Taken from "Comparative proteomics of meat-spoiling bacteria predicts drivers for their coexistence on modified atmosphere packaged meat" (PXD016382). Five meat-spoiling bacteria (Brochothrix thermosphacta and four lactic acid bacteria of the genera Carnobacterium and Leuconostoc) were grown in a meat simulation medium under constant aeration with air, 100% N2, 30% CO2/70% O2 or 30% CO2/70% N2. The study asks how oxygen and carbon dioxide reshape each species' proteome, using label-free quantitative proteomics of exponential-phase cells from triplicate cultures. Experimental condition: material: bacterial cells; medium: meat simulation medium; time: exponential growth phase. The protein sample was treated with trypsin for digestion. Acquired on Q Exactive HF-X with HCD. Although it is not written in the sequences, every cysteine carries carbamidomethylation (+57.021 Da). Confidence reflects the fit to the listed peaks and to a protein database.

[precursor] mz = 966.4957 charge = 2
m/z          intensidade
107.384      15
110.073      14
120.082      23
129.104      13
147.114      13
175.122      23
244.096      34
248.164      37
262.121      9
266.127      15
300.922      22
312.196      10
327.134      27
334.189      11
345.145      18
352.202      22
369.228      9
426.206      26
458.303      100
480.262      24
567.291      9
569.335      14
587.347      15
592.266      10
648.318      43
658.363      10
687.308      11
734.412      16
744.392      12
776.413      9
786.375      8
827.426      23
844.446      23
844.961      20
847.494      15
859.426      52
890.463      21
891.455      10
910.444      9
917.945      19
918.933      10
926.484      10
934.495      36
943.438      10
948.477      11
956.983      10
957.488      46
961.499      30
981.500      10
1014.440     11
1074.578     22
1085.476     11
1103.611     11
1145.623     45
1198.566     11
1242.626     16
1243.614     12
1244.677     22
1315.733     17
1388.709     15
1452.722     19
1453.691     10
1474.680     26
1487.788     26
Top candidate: LTHQSM(ox)DNAALFEPITK, probability 99%
PTMs: oxidation on M6
Elemental formula: C84H134N22O28S
Monoisotopic mass: 1930.9459 Da
Precursor error: +16.0 ppm
Explained intensity: 48%
Bond coverage: 13 of 16
Observed mass: 1930.977 Da
Order not fixed by the main ion series: L1-T2, M6-D7, N8-A9
Peak annotations:
* 147.114 = y1
* 248.164 = y2
* 458.303 = y4
* 587.347 = y5
* 734.412 = y6
* 847.494 = y7
* 1103.611 = y10
* 1452.722 = y13
* 859.426 = y15^2
* 352.202 = b3
* 480.262 = b4
* 567.291 = b5
* 1014.440 = b9
* 1085.476 = b10
* 1198.566 = b11
* 1474.680 = b13
* 786.375 = b14^2
* 129.104 = y1-18
* 569.335 = y5-18
* 827.426 = y15-64^2
* 334.189 = b3-18
* 934.495 = prec-64^2
* 957.488 = prec-18^2
* 266.127 = int. HQ
* 312.196 = int. PIT
* 110.073 = immonium H
* 120.082 = immonium F